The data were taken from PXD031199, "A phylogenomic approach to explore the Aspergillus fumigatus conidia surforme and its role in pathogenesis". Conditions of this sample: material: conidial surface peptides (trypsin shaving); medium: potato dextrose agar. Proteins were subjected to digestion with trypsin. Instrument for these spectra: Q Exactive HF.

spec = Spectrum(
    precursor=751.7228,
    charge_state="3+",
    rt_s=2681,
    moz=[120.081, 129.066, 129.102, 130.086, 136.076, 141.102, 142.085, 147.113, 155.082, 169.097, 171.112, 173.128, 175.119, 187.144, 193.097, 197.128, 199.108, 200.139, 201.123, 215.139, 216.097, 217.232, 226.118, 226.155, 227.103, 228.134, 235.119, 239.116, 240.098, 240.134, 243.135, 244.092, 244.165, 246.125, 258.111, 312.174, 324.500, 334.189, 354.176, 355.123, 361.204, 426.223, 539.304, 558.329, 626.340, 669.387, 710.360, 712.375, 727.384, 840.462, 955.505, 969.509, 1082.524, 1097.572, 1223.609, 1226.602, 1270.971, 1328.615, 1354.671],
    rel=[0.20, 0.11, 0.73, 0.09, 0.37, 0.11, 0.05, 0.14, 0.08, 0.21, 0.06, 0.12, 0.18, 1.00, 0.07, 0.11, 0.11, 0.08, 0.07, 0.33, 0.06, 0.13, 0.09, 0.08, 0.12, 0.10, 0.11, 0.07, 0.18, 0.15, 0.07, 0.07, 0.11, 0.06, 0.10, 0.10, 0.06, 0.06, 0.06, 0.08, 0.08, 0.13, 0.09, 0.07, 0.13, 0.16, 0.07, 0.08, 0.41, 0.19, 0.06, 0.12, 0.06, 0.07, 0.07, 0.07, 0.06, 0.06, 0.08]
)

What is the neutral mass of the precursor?
Evaluating 3 × (m/z − 1.00728) gives 2252.147 Da.

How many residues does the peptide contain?
The peptide is 19 residues long.

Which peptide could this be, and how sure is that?
TLEQENLAKEQEITSLNHR (confident)

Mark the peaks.
| m/z | ion |
|---|---|
| 175.119 | y1 |
| 312.174 | y2 |
| 426.223 | y3 |
| 539.304 | y4 |
| 626.340 | y5 |
| 727.384 | y6 |
| 840.462 | y7 |
| 969.509 | y8 |
| 1097.572 | y9 |
| 1226.602 | y10 |
| 955.505 | y16++ |
| 215.139 | b2 |
| 710.360 | y6-NH3 |
| 197.128 | b2-H2O |
| 187.144 | a2 |